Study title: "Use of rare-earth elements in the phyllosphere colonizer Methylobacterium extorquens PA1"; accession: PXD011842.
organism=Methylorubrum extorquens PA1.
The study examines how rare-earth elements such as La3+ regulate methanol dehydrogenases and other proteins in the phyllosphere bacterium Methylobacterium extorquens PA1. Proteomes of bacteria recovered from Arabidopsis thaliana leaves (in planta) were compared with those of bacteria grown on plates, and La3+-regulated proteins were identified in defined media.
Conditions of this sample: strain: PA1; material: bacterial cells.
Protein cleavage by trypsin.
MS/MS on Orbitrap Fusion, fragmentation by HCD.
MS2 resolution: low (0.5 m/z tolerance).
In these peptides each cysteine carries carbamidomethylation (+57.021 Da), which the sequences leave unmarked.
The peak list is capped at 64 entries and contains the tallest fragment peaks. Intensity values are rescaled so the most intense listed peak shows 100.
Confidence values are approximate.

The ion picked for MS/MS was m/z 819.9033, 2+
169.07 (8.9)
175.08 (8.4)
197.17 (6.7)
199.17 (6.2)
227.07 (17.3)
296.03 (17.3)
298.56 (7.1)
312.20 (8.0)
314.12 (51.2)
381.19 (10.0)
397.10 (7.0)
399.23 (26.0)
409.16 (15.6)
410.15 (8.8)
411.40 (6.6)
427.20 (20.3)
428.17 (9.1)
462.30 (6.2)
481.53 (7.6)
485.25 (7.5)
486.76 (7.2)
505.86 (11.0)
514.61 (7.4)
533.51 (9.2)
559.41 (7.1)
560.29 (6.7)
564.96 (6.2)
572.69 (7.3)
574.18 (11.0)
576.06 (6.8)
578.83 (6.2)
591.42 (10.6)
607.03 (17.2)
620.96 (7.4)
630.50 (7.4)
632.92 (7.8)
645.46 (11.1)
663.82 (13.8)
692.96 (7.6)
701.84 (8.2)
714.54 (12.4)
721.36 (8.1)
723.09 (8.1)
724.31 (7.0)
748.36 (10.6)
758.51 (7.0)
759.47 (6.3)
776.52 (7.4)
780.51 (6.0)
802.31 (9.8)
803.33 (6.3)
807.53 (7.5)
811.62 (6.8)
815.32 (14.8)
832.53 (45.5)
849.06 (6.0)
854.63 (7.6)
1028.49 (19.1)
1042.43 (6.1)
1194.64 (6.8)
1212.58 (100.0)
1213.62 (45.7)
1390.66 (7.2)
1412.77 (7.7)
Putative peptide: PESLPSPVPSDAESAR
P(correct): 99%
Not ruled out: nothing close
Formula: C69H111N19O27; Theoretical neutral mass: 1637.7897 Da; Bond coverage: 7 of 15; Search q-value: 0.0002; Residues the ladder does not order: P1-E2, P5-S6, P7-V8, P9-A12, E13-A15
Peak labels:
169.07 (8.9) <?>
175.08 (8.4) <y1>
197.17 (6.7) <?>
199.17 (6.2) <a2>
227.07 (17.3) <b2>
296.03 (17.3) <b3-H2O>
298.56 (7.1) <?>
312.20 (8.0) <?>
314.12 (51.2) <b3>
381.19 (10.0) <?>
397.10 (7.0) <?>
399.23 (26.0) <a4>
409.16 (15.6) <b4-H2O>
410.15 (8.8) <?>
411.40 (6.6) <?>
427.20 (20.3) <b4>
428.17 (9.1) <?>
462.30 (6.2) <y4>
481.53 (7.6) <?>
485.25 (7.5) <?>
486.76 (7.2) <?>
505.86 (11.0) <y10-H2O²⁺>
514.61 (7.4) <?>
533.51 (9.2) <?>
559.41 (7.1) <?>
560.29 (6.7) <?>
564.96 (6.2) <?>
572.69 (7.3) <?>
574.18 (11.0) <?>
576.06 (6.8) <?>
578.83 (6.2) <?>
591.42 (10.6) <?>
607.03 (17.2) <y12²⁺>
620.96 (7.4) <?>
630.50 (7.4) <?>
632.92 (7.8) <?>
645.46 (11.1) <?>
663.82 (13.8) <y13²⁺>
692.96 (7.6) <?>
701.84 (8.2) <?>
714.54 (12.4) <?>
721.36 (8.1) <?>
723.09 (8.1) <?>
724.31 (7.0) <?>
748.36 (10.6) <?>
758.51 (7.0) <?>
759.47 (6.3) <?>
776.52 (7.4) <?>
780.51 (6.0) <?>
802.31 (9.8) <?>
803.33 (6.3) <?>
807.53 (7.5) <b8>
811.62 (6.8) <?>
815.32 (14.8) <y8-NH3>
832.53 (45.5) <y8>
849.06 (6.0) <?>
854.63 (7.6) <?>
1028.49 (19.1) <y10>
1042.43 (6.1) <?>
1194.64 (6.8) <y12-H2O>
1212.58 (100.0) <y12>
1213.62 (45.7) <y12 isotope>
1390.66 (7.2) <?>
1412.77 (7.7) <y14>